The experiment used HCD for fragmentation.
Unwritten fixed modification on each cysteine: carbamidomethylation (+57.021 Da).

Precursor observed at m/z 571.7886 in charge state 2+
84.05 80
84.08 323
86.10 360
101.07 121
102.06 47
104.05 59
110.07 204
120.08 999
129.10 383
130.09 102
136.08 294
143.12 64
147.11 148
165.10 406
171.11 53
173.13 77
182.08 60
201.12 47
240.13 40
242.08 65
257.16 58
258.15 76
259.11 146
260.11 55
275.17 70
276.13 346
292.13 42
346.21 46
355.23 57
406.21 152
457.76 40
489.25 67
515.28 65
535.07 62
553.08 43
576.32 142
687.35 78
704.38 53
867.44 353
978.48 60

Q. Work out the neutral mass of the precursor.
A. Using (m/z − 1.00728) × 2, the mass is 1141.563 Da.

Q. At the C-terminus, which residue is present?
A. Lysine, i.e. K.

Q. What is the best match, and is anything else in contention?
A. {"FQYQGIMQK": "confident, 99%"}

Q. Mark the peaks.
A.
imm Q-NH3: 84.05
imm K-NH3: 84.08
imm L/I: 86.10
imm Q: 101.07
imm M: 104.05
imm F: 120.08
y(1)-H2O: 129.10
y(1)-NH3: 130.09
imm Y: 136.08
GI-CO internal: 143.12
y(1): 147.11
GI internal: 171.11
y(2)-H2O: 257.16
y(2)-NH3: 258.15
b(2)-NH3: 259.11
MQ internal: 260.11
y(2): 275.17
b(2): 276.13
QY internal: 292.13
y(3): 406.21
y(5): 576.32
y(6)-NH3: 687.35
y(6): 704.38
y(7): 867.44
y(8)-NH3: 978.48

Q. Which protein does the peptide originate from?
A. YLP motif-containing protein 1 (YLPM1, P49750), residues 400 to 408.

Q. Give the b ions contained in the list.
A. b2.